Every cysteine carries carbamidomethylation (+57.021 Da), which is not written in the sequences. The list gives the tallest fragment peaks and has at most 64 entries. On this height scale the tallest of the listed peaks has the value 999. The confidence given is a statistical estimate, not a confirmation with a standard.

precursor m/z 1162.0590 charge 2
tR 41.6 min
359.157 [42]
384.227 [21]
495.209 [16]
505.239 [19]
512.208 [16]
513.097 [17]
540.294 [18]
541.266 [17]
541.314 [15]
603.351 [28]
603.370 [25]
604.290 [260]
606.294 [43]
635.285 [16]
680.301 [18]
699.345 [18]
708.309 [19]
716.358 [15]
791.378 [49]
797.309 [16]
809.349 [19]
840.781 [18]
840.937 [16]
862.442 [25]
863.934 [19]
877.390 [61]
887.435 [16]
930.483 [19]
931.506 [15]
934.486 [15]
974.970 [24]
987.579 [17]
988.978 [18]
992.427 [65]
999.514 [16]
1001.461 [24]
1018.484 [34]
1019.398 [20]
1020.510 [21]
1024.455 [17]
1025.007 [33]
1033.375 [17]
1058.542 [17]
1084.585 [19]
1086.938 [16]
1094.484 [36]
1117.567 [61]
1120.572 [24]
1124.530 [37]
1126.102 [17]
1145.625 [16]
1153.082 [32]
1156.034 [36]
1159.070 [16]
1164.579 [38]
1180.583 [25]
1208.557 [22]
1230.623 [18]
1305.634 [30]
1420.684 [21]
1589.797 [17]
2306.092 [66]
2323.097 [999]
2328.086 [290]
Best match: FLDGATEGNLVITDSWPGQM[Oxidation]R (highly likely, 90%)
PTMs: oxidation on M20
Chemical formula: C101H155N27O34S
Monoisotopic mass: 2322.0950 Da
Intensity explained: 52%
Order not shown by the fragments: F1-E7, G8-L10, S15-W16, P17-R21
Assigned peaks: y5-CH4SO (540.294), y5 (604.290), y7 (877.390), y8 (992.427), b10-NH3 (1001.461), b10 (1018.484), b11 (1117.567), b12 (1230.623), y11 (1305.634), y14 (1589.797), precursor (2323.097)

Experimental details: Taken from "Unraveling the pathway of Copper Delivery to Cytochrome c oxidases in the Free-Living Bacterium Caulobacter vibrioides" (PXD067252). The sample material stems from Caulobacter vibrioides NA1000. Experimental condition: strain: NA1000; material: whole cells. Digest: trypsin. The spectra were recorded on timsTOF Pro.